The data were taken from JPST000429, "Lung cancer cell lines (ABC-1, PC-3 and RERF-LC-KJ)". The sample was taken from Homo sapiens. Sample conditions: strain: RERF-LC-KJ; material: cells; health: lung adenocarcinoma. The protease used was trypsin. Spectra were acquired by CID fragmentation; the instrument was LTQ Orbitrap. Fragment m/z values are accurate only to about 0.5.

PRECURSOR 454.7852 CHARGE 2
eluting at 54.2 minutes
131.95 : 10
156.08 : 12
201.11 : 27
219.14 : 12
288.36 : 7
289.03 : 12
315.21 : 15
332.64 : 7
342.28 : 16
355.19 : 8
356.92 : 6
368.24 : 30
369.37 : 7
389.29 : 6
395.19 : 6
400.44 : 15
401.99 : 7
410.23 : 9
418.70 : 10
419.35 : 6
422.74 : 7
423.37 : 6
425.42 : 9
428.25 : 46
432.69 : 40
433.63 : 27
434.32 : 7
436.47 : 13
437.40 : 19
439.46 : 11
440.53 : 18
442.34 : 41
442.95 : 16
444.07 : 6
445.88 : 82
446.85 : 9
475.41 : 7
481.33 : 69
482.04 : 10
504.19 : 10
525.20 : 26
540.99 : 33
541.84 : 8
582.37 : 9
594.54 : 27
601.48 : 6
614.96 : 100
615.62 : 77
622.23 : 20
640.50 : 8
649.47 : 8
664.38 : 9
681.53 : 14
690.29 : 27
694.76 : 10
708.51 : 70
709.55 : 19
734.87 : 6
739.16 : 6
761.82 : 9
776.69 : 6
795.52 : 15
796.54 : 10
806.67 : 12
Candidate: ISNLIVLH
Confidence: probable
Formula: C42H73N11O11; Monoisotopic mass: 907.5491 Da; Matched intensity: 36%; Bonds covered: 7 of 7; Observed mass: 907.556 Da; Specificity: one end was not made by the enzyme; Residues whose order the peaks leave open: none
What each peak is:
- y1, 156.08
- y3, 368.24
- y4, 481.33
- y5, 594.54
- y6, 708.51
- y7, 795.52
- b2, 201.11
- b3, 315.21
- b4, 428.25
- b6, 640.50
- y7-H2O^2+, 389.29
- b4-H2O, 410.23
- precursor-H2O^2+, 445.88
- y3 M+1, 369.37
- y6 M+1, 709.55